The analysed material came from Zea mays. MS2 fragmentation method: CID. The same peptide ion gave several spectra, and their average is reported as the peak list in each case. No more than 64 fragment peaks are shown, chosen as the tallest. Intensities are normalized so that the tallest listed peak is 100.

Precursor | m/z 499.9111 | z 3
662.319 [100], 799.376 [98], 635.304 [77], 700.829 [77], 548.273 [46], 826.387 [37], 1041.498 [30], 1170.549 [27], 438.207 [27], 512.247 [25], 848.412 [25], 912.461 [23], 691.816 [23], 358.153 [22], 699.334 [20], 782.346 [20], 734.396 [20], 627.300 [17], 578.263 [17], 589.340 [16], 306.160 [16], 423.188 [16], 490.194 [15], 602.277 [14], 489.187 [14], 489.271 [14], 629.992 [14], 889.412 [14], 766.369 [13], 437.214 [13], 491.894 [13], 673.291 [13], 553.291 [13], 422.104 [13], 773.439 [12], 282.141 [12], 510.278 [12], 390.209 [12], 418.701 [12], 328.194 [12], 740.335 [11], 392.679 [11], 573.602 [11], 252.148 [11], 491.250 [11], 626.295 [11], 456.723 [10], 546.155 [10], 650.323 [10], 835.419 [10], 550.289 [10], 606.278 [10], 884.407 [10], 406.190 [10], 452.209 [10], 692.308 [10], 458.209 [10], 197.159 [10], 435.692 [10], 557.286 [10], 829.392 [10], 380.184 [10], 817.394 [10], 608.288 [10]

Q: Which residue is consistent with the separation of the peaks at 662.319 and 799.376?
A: Gap 137.057: histidine (H), residue mass 137.059.

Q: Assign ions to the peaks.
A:
306.160 y2+ +MR
548.273 y4+ +LE
662.319 y5+ +N
799.376 y6+ +H
912.461 y7+ +I
456.723 y7++
1041.498 y8+ +E
1170.549 y9+ +E
635.304 y10++ +V
700.829 y11++ +M
699.334 b6+
418.701 b7++ +H
782.346 y6-NH3+
512.247 y8-H2O++
626.295 y10-H2O++
691.816 y11-H2O++
692.308 y11-NH3++
358.153 internal-VEE
380.184 internal-EIH

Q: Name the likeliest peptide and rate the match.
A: PMVEEIHNLEMR
Confidence: firm

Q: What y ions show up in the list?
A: y2, y4, y5, y6, y7, y8, y9, y10 and y11.